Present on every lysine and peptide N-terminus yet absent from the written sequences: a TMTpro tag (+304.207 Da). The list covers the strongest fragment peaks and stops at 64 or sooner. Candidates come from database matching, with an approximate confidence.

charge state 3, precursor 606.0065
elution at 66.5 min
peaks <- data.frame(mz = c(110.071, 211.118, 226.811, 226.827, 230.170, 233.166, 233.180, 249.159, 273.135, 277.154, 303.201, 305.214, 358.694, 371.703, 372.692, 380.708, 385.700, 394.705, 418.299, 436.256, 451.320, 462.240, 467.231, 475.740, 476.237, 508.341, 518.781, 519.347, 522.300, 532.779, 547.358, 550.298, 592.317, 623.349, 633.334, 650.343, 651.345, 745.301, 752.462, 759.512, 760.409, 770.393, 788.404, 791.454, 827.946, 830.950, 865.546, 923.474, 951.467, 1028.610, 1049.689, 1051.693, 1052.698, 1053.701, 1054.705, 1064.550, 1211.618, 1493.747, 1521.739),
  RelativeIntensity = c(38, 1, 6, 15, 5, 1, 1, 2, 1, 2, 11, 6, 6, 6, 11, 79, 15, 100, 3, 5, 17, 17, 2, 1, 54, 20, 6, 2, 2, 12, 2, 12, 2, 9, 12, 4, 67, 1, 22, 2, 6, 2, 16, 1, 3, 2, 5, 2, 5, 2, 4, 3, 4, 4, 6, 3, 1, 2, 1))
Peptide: MNTHYLFPGK - firm, 99%
Modified residues: only the fixed ones | Formula: C72[13C]14H132N16[15N]4O20S | Precursor mass error: -1.2 ppm | Intensity explained: 69% | Backbone bonds with an ion: 9 of 9 | Protein match: Probable chemoreceptor glutamine deamidase CheD (cheD, A0A162H134) | Species: Bdellovibrio bacteriovorus | Precursor neutral mass: 1814.998 Da
Fragment ions:
  110.071 immonium H
  249.159 int YL-CO
  277.154 int YL
  303.201 y3++
  305.214 whole tag
  385.700 b4-H2O++
  394.705 b4++
  436.256 b1
  451.320 y1
  467.231 b5-H2O++
  476.237 b5++
  508.341 y2
  522.300 a2
  532.779 b6++
  550.298 b2
  623.349 a3
  633.334 b3-H2O
  651.345 b3
  752.462 y4
  760.409 a4
  770.393 b4-H2O
  788.404 b4
  865.546 y5
  923.474 a5
  951.467 b5
  1028.610 y6
  1064.550 b6
  1211.618 b7

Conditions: Derived from Bdellovibrio bacteriovorus HD100. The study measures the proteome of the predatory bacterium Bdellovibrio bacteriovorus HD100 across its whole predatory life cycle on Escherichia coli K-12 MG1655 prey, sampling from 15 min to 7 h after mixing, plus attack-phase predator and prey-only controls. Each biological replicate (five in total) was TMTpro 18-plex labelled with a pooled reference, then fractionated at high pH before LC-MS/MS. Sample conditions: strain: HD100 and K-12 MG1655; material: cell pellet; genotype: wild type; medium: Ca/HEPES buffer. The proteins were cleaved with trypsin. Instrument = Orbitrap Fusion Lumos.